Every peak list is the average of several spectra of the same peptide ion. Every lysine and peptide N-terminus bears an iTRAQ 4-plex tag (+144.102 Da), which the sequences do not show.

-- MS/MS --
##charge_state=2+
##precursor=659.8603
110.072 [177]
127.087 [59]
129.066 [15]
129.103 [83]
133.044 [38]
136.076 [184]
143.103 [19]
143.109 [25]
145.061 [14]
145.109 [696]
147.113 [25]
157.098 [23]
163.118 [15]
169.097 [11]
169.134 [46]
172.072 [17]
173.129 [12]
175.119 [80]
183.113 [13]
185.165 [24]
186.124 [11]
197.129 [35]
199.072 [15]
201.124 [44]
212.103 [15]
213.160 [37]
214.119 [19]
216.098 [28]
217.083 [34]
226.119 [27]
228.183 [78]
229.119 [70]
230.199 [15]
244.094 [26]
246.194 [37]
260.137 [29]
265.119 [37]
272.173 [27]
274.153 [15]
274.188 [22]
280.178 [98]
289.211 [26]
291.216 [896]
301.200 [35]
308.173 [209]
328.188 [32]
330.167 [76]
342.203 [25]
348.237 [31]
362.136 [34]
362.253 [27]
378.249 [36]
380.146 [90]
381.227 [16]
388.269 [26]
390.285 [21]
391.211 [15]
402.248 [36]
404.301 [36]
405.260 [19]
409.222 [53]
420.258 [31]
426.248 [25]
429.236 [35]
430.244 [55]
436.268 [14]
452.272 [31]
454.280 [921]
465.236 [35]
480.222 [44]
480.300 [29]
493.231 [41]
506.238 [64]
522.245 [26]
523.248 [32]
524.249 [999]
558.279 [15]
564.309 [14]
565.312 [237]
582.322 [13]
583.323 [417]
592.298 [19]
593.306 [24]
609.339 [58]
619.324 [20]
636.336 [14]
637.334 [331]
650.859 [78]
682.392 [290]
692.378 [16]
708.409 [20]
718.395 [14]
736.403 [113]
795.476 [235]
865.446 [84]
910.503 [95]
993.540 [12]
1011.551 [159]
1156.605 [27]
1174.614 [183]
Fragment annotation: y1 +K = 291.216; y2 +Y = 454.280; y3 +E = 583.323; y4 +V = 682.392; y5 +L = 795.476; y6 +D = 910.503; y7 +T = 1011.551; b1 +Y = 308.173; b2 +T = 409.222; b3 +D = 524.249; b4 +L = 637.334; b5 +V = 736.403; b6 +E = 865.446; y1-NH3 = 274.188; y2-H2O = 436.268; y3-H2O = 565.312; y7-H2O = 993.540; b2-H2O = 391.211; b3-H2O = 506.238; b4-H2O = 619.324; b5-H2O = 718.395; a1 = 280.178; a2 = 381.227; a4 = 609.339; a5 = 708.409; precursor-H2O^2 = 650.859; int LV-CO = 185.165; int TD-H2O = 199.072; int DL-CO = 201.124; int LV = 213.160; int TD = 217.083; int DL = 229.119; int DLV = 328.188; int TDL = 330.167; int LVE = 342.203; int TDLV = 429.236; imm Y = 136.076; tag ion = 145.109
Leading candidate: YTDLVEYK
ID confidence: 99%
Other candidates: none close
Modifications: only the fixed ones
Calculated monoisotopic mass: 1317.7060 Da
Bond coverage: 7 of 7
Residues whose order the peaks leave open: none

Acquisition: The material is from Plasmodium falciparum. The fragments were produced by HCD.